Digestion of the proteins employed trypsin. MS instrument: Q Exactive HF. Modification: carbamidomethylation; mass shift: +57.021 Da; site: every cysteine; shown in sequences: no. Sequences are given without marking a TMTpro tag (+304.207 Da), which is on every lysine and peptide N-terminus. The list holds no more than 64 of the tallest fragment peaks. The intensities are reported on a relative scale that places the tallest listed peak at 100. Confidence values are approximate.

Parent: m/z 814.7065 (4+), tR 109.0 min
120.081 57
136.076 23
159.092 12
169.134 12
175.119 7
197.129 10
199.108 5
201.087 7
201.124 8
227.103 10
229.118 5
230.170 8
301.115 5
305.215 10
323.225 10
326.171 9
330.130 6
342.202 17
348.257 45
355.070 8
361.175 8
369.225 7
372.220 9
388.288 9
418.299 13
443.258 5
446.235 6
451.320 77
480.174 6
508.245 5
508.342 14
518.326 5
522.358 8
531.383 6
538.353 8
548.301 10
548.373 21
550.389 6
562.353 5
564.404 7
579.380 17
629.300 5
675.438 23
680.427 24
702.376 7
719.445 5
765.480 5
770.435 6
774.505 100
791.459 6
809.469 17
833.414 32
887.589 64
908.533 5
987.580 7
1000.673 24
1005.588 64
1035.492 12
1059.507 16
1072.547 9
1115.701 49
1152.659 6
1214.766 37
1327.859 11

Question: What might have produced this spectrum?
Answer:
- ILSGVILDVIAEEFANDFPVETQK (confidence 0.99)

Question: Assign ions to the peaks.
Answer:
F immonium: 120.08
int. PV-CO: 169.13
int. PV: 197.13
int. AE: 201.09
int. LS: 201.12
int. LD: 229.12
int. AND: 301.12
cleaved tag: 305.22
int. PVE: 326.17
int. AEE: 330.13
int. ILD: 342.20
b1: 418.30
y1: 451.32
b2: 531.38
y2-NH3: 562.35
y2: 579.38
b4: 675.44
y3: 680.43
b5: 774.51
y4-H2O: 791.46
y4: 809.47
b6: 887.59
y5: 908.53
y6-H2O: 987.58
b7: 1000.67
y6: 1005.59
b8: 1115.70
y7: 1152.66
b9: 1214.77
b10: 1327.86